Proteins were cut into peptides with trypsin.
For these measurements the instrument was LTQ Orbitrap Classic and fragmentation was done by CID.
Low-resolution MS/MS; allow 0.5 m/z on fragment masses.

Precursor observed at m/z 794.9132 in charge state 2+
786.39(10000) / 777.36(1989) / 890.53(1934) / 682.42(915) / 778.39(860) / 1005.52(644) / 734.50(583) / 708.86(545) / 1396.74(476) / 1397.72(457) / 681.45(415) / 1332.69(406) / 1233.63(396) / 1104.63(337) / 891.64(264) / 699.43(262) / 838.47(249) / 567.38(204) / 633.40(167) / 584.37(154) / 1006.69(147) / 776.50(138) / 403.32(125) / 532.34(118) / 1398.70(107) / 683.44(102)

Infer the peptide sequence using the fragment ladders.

The precursor at m/z 794.9132, charge 2+, has a neutral mass of 1587.812 Da.

Stepping through the y ions from the C-terminus, beginning from water plus a proton (19.018):
y 403.32: +384.30 = a gap (residues unknown)
y 532.34: +129.02 = E
y 633.40: +101.06 = T
y 734.50: +101.10 = T
y 890.53: +156.03 = a gap that fits R, or G + V (order open)
y 1005.52: +114.99 = D
y 1104.63: +99.11 = V
y 1233.63: +129.00 = E
y 1332.69: +99.06 = V
Mass difference, last y ion to MH+: 256.13 = a mass that would fit K/Q + K/Q

The b ladder begins at 1.007 (a proton) and is read from the N-terminus:
b 584.37: +583.36 = a gap (residues unknown)
b 699.43: +115.06 = D

Result: [gap 256.13]VEVD[gap 156.03]TTE[gap 384.30], incomplete where a mass is shown.

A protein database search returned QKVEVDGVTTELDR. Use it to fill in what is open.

QK weighs 256.154, for the gap of 256.13.
GV weighs 156.090, for the gap of 156.03.
LDR weighs 384.212, for the gap of 384.30.
The whole peptide comes to 1587.810 Da, against 1587.812 measured.

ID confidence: 0.99
Fragment ions:
403.32 → y3
532.34 → y4
567.38 → b5-NH3
584.37 → b5
633.40 → y5
681.45 → b6-H2O
682.42 → b6-NH3
683.44 → b6-NH3 iso1
699.43 → b6
734.50 → y6
786.39 → parent-H2O²⁺
838.47 → b8-NH3
890.53 → y8
891.64 → y8 iso1
1005.52 → y9
1006.69 → y9 iso1
1104.63 → y10
1233.63 → y11
1332.69 → y12
1396.74 → b13-H2O